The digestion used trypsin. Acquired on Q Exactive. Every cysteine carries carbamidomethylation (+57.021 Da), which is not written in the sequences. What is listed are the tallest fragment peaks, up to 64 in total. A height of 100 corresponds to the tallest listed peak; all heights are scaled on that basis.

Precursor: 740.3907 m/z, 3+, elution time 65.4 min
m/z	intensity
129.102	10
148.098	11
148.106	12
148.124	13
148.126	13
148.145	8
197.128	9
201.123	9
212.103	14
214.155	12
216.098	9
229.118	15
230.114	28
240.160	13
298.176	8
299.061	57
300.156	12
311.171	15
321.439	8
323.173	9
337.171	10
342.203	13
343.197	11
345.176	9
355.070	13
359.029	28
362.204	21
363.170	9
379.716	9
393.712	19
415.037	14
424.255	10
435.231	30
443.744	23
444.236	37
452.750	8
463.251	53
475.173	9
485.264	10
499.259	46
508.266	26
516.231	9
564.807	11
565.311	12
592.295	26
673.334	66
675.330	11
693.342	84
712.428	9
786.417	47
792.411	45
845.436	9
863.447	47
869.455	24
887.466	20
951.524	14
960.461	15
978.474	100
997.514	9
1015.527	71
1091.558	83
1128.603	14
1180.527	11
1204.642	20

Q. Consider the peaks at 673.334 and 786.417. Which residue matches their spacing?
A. Between the peaks lies a gap of 113.083, matching leucine or isoleucine (L/I), for which the residue mass is 113.084.

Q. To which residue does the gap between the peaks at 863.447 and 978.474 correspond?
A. Between the peaks lies a gap of 115.027, matching aspartate (D), for which the residue mass is 115.027.

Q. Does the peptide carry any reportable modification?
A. Yes - oxidation on M1.

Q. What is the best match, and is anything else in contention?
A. M[Oxidation]SKPNVLTQILDAVTETNTK
Match probability: 0.99

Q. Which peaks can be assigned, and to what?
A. 129.10 -> y1-H2O, 201.12 -> int VT, 212.10 -> int PN, 216.10 -> int TN, 229.12 -> int LD, 230.11 -> int TQ, 300.16 -> int LDA, 311.17 -> int PNV, 337.17 -> b6++, 342.20 -> int ILD, 343.20 -> int LTQ, 345.18 -> y3-NH3, 362.20 -> y3, 363.17 -> b3, 393.71 -> b7++, 424.26 -> int PNVL, 435.23 -> b8-H2O++, 444.24 -> b8++, 463.25 -> y4, 499.26 -> b9-H2O++, 508.27 -> b9++, 564.81 -> b10++, 565.31 -> b10++ isotope, 592.30 -> y5, 673.33 -> b6, 675.33 -> y6-H2O, 693.34 -> y6, 786.42 -> b7, 792.41 -> y7, 845.44 -> y8-H2O, 863.45 -> y8, 869.46 -> b8-H2O, 887.47 -> b8, 951.52 -> b9-CH4SO, 960.46 -> y9-H2O, 978.47 -> y9, 997.51 -> b9-H2O, 1015.53 -> b9, 1091.56 -> y10, 1128.60 -> b10, 1204.64 -> y11

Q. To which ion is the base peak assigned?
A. The signal at m/z 978.474 is annotated y9: the last 9 residues (DAVTETNTK), charge 1+.

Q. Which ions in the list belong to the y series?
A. y3, y4, y5, y6, y7, y8, y9, y10 and y11.

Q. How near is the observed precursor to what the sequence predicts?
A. The calculated m/z is 740.3911, so the error is -0.6 ppm.